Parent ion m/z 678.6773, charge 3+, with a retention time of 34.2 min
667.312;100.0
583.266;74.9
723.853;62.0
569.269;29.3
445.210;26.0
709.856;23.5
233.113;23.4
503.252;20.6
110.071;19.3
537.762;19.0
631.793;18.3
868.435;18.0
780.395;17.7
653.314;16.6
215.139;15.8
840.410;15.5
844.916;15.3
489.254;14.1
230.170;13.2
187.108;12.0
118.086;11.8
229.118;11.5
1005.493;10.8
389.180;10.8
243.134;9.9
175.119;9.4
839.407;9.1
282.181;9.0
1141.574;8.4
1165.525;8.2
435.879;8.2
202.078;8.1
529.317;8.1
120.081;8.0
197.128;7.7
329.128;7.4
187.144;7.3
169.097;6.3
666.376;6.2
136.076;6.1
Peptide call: [+229.1629]-EAVHSDHC[+57.0215]PALLELDV (prob. 99%)
Modifications: a TMT 6/10/11-plex tag on the N-terminus and carbamidomethylation on C8
Formula: C85[13C]4H141N22[15N]O29S
Precursor mass error: +0.5 ppm
Cleavages seen: 12 of 15
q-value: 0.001
Measured neutral mass: 2033.010 Da
Order taken from the database: E1-V3, S5-D6
Marked peaks: 667.312 = b10^2+, 583.266 = b8^2+, 723.853 = b11^2+, 233.113 = y2, 503.252 = b7^2+, 110.071 = imm H, 631.793 = b9^2+, 868.435 = b6, 780.395 = b12^2+, 215.139 = LE-CO internal, 844.916 = b13^2+, 230.170 = cleaved tag, 118.086 = y1, 229.118 = LD internal, 1005.493 = b7, 243.134 = LE internal, 282.181 = PAL internal, 1165.525 = b8, 529.317 = b3, 329.128 = C[+57.0215]PA internal, 169.097 = PA internal, 666.376 = b4

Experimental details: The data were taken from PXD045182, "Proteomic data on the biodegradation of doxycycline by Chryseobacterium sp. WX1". The sample was obtained from Chryseobacterium sp. P567. The sample: strain: WX1; material: cells; time: 24 h; medium: doxycycline degradation medium. The proteins were cleaved with trypsin. Acquisition details: instrument Orbitrap Exploris 480, fragmentation HCD.